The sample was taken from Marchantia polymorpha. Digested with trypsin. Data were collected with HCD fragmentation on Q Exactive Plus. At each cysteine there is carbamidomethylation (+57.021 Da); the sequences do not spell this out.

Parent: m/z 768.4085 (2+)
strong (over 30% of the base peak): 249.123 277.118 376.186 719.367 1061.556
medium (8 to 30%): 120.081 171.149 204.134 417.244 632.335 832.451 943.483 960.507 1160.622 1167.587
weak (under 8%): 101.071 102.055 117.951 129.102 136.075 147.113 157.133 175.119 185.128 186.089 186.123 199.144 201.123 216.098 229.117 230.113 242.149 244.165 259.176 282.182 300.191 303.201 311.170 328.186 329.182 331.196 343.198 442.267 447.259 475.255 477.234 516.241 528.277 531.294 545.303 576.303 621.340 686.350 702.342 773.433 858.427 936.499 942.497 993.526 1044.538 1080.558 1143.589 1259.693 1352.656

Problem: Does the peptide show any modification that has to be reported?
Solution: No modification to report.

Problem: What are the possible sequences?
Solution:
1. FEVVTQLSSQNVGK (99%)

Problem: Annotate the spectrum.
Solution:
m/z 147.113: y1
m/z 204.134: y2
m/z 303.201: y3
m/z 417.244: y4
m/z 545.303: y5
m/z 632.335: y6
m/z 719.367: y7
m/z 832.451: y8
m/z 960.507: y9
m/z 1061.556: y10
m/z 1160.622: y11
m/z 1259.693: y12
m/z 277.118: b2
m/z 376.186: b3
m/z 475.255: b4
m/z 576.303: b5
m/z 129.102: y1-H2O
m/z 186.123: y2-H2O
m/z 528.277: y5-NH3
m/z 702.342: y7-NH3
m/z 942.497: y9-H2O
m/z 943.483: y9-NH3
m/z 1044.538: y10-NH3
m/z 1143.589: y11-NH3
m/z 621.340: y12-H2O++
m/z 686.350: b6-H2O
m/z 249.123: a2
m/z 447.259: a4
m/z 171.149: internal-VV-CO
m/z 199.144: internal-VV
m/z 201.123: internal-VT
m/z 216.098: internal-SQ
m/z 229.117: internal-EV
m/z 230.113: internal-TQ
m/z 242.149: internal-QL
m/z 282.182: internal-VVT-H2O
m/z 300.191: internal-VVT
m/z 311.170: internal-VTQ-H2O
m/z 328.186: internal-EVV
m/z 329.182: internal-VTQ
m/z 343.198: internal-TQL
m/z 442.267: internal-VTQL
m/z 101.071: imm(Q)
m/z 102.055: imm(E)
m/z 120.081: imm(F)

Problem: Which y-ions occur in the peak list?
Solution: y1, y2, y3, y4, y5, y6, y7, y8, y9, y10, y11 and y12.